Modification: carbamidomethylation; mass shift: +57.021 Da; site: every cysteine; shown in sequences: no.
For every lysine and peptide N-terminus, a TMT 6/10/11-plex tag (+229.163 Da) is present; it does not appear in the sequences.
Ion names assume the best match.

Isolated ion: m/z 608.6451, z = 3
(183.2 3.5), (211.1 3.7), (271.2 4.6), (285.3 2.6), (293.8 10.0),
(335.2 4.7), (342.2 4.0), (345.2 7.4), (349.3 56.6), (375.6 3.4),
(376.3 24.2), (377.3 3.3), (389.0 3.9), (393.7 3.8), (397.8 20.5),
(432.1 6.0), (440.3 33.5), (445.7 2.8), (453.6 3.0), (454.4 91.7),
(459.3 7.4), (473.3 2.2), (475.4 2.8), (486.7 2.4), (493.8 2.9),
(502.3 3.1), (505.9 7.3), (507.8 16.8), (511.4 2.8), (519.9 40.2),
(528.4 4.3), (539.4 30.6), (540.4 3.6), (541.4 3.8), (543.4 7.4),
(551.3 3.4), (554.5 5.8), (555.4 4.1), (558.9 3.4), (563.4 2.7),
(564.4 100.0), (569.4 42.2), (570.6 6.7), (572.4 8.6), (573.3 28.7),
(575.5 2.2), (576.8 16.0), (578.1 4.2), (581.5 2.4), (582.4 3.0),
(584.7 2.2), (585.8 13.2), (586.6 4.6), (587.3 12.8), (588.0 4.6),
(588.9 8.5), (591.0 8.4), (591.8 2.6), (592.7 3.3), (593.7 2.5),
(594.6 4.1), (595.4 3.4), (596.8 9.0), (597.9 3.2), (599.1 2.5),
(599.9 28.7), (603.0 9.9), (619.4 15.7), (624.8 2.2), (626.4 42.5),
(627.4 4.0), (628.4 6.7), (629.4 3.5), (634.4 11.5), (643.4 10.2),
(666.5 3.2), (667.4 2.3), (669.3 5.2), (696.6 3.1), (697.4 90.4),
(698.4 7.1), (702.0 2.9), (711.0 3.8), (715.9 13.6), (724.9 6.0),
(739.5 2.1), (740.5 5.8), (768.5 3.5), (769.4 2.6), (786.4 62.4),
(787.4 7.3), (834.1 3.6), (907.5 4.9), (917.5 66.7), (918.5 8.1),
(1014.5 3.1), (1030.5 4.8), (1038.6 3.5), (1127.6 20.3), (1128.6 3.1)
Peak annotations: 345.2 = b1, 349.3 = b4^2, 376.3 = y1, 377.3 = y1 iso1, 397.8 = b5^2, 454.4 = b6^2, 519.9 = b7^2, 539.4 = y2, 540.4 = y2 iso1, 541.4 = a3, 551.3 = b3-18, 564.4 = y7^2, 569.4 = b3, 591.0 = b8-18^2, 599.9 = b8^2, 603.0 = parent-18^3, 619.4 = y8-18^2, 626.4 = y3, 627.4 = y3 iso1, 628.4 = y8^2, 634.4 = b9-18^2, 643.4 = b9^2, 697.4 = b4, 698.4 = b4 iso1, 715.9 = b10-18^2, 724.9 = b10^2, 740.5 = y10^2, 768.5 = y4-18, 786.4 = y4, 787.4 = y4 iso1, 907.5 = b6, 917.5 = y5, 918.5 = y5 iso1, 1030.5 = y6, 1038.6 = b7, 1127.6 = y7, 1128.6 = y7 iso1
Suggested sequence: DSHQPIMCSYK
How sure: almost certain, 99%
PTMs: only the fixed ones | Formula: C73[13C]8H128N18[15N]2O23S2 | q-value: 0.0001 | Protein's organism: Homo sapiens

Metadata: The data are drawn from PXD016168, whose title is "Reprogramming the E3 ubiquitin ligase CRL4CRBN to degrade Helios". Source organism: Homo sapiens. Sample details: run type: fraction series; strain: Jurkat; material: cells; health: T-cell acute lymphoblastic leukemia cell line; time: 4 hours; tmt channels: vehicle (DMSO) x3, ALV1 1 µM, ALV2 1 µM; fraction: 10. The protein sample was treated with trypsin for digestion. Precursors were fragmented using CID; instrument: Orbitrap Fusion Lumos. Expect fragment mass errors of up to 0.5 m/z.